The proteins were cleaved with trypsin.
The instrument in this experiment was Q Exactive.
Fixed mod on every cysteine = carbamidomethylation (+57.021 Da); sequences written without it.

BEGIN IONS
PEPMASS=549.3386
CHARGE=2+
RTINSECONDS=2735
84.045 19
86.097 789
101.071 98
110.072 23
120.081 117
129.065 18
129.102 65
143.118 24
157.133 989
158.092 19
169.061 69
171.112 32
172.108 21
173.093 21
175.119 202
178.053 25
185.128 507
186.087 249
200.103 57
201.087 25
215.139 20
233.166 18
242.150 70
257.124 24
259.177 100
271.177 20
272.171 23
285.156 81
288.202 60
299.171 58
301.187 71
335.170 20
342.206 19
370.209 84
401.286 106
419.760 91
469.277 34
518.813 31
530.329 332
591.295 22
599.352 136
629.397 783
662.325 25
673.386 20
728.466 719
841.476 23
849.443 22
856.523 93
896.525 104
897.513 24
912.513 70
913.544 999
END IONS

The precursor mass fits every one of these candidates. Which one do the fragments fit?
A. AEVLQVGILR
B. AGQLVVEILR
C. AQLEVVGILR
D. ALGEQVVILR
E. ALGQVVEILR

Selected: E, ALGQVVEILR. Matched b and y ion counts: 4 for A, 10 for B, 4 for C, 7 for D and 12 for E.

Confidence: 99%
Fragment matches: 84.045 (immonium E-H2O), 86.097 (immonium L/I), 101.071 (immonium Q), 143.118 (LG-CO internal), 157.133 (a2), 158.092 (y1-NH3), 171.112 (LG internal), 175.119 (y1), 185.128 (b2), 186.087 (GQ internal), 242.150 (b3), 271.177 (y2-NH3), 285.156 (GQV internal), 288.202 (y2), 299.171 (LGQ internal), 370.209 (b4), 401.286 (y3), 419.760 (y7-H2O++), 469.277 (b5), 530.329 (y4), 629.397 (y5), 728.466 (y6), 856.523 (y7), 896.525 (y8-NH3), 913.544 (y8)